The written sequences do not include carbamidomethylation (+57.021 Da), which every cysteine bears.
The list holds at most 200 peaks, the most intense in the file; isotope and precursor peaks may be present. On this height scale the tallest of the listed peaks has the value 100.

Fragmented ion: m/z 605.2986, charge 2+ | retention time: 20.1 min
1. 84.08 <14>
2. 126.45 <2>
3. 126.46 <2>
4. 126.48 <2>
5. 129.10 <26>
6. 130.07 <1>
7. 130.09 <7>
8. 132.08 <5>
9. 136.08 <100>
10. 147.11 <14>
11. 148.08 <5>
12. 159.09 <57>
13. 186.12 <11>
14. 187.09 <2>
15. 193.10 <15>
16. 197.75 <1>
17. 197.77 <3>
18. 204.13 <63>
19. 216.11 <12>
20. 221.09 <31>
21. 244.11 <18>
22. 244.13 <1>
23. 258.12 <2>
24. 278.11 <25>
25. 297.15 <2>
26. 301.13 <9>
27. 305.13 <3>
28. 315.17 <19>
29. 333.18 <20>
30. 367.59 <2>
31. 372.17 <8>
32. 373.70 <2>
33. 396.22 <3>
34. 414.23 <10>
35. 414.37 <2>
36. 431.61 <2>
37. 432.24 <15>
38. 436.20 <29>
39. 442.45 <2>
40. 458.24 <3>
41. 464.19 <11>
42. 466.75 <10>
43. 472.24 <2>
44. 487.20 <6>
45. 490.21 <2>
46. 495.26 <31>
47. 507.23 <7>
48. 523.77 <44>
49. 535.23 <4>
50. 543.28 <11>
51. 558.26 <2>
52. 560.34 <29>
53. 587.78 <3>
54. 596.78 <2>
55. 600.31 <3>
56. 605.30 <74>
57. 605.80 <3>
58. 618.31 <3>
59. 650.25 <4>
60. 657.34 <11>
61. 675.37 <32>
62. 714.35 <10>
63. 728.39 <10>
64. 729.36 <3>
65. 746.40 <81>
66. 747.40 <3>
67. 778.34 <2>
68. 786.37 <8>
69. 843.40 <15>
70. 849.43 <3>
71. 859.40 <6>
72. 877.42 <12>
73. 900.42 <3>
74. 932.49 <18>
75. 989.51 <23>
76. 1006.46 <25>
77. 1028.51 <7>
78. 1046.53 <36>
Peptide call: YGGWADKVEGK 99%
Mods: none; Chemical formula: C55H80N14O17; Calculated monoisotopic mass: 1208.5826 Da; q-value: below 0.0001; Source protein: Aldehyde dehydrogenase (SMACR_08869, A0A8S8ZEQ2); Taxon: Sordaria macrospora
Matched peaks: 147.11: y1; 204.13: y2; 333.18: y3; 432.24: y4; 560.34: y5; 675.37: y6; 746.40: y7; 373.70: y7++; 932.49: y8; 466.75: y8++; 989.51: y9; 495.26: y9++; 1046.53: y10; 523.77: y10++; 221.09: b2; 278.11: b3; 464.19: b4; 535.23: b5; 650.25: b6; 877.42: b8; 1006.46: b9; 129.10: y1-H2O; 130.09: y1-NH3; 186.12: y2-H2O; 315.17: y3-H2O; 414.23: y4-H2O; 728.39: y7-H2O; 458.24: y8-NH3++; 1028.51: y10-H2O; 859.40: b8-H2O; 193.10: a2; 436.20: a4; 507.23: a5; 849.43: a8; 596.78: p-NH3++; 605.30: p++; 216.11: int(GW-CO); 244.11: int(GW); 244.13: int(DK); 258.12: int(WA); 301.13: int(GGW); 372.17: int(GGWA); 472.24: int(DKVE); 84.08: K-NH3 immonium; 136.08: Y immonium; 159.09: W immonium; 605.80: p++ isotope

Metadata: Sample species: Sordaria macrospora. Conditions of this sample: strain: R19027 (wild type); genotype: wild type; genome: PRJNA391581; material: mycelium; time: 7 days; medium: BMM liquid medium; method: trypsin digestion, pH 8. Enzyme used for proteolysis: trypsin.